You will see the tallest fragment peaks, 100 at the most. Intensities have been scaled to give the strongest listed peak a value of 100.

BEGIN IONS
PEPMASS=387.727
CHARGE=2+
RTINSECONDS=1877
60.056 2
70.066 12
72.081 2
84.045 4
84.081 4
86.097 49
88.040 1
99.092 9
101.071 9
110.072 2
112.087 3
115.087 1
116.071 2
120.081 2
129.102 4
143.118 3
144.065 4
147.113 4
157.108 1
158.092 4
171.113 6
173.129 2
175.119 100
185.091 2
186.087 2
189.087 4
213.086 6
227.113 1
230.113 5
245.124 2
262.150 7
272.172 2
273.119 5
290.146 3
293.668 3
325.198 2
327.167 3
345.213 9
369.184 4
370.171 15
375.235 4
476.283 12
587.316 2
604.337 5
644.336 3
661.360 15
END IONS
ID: LGQTISR
Assignment confidence: 99%
Chemical formula: C32H59N11O11 | Calculated mass: 773.4396 Da | Share of listed intensity explained: 70% | Bond coverage: 6 of 6 | Species: Mus musculus | Observed mass: 773.439 Da
Peaks accounted for:
175.119	y(1)
262.150	y(2)
375.235	y(3)
476.283	y(4)
604.337	y(5)
661.360	y(6)
171.113	b(2)
157.108	y(1)-18
158.092	y(1)-17
245.124	y(2)-17
587.316	y(5)-17
293.668	y(5)-18(2+)
644.336	y(6)-17
143.118	a(2)
186.087	internal GQ
230.113	internal QT
84.045	Imm-Q-17
86.097	Imm-L/I
101.071	Imm-Q
112.087	Imm-R-17

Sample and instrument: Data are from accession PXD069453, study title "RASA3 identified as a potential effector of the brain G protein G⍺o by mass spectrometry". The analysed material came from Mus musculus. Sample details: material: whole brain lysate immunoprecipitate; treatment: anti-Gαo IP, GDP; dose: 100 µM nucleotide; extract: gel plug in-gel tryptic digest. Digestion: trypsin. Instrument | Q Exactive Plus.